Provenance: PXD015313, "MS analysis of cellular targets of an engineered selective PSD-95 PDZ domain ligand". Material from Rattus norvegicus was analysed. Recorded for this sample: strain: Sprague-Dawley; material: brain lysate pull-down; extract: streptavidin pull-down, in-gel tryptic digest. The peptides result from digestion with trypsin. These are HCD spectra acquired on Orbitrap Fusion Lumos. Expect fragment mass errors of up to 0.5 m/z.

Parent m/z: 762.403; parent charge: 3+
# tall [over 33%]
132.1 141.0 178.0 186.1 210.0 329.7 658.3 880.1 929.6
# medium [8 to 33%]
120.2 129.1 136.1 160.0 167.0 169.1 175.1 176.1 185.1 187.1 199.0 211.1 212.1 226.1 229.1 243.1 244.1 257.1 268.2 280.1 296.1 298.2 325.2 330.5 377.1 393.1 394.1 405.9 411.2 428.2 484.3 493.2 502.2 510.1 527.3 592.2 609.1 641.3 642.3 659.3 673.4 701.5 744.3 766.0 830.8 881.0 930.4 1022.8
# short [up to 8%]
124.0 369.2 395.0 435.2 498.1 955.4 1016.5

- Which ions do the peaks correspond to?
  175.1 -> y1+, 658.3 -> y5+, 329.7 -> y5++, 701.5 -> y12++, 766.0 -> y13++, 830.8 -> y14++, 880.1 -> y15++, 929.6 -> y16++, 243.1 -> b2+, 428.2 -> b3+, 527.3 -> b4+, 955.4 -> b8+, 641.3 -> y5-NH3+, 1016.5 -> y8-NH3+, 226.1 -> b2-NH3+, 411.2 -> b3-NH3+, 369.2 -> b6-H2O++, 120.2 -> immonium F, 642.3 -> y5-NH3+ iso1, 659.3 -> y5+ iso1

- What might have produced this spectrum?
  NQK[+57.0215]VVEEAPSIFLDPETRR (fairly high, 90%)

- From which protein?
  Propionyl-CoA carboxylase alpha chain, mitochondrial (Pcca, P14882), residues 305 to 323.

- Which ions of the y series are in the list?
  y1, y5, y12, y13, y14, y15 and y16.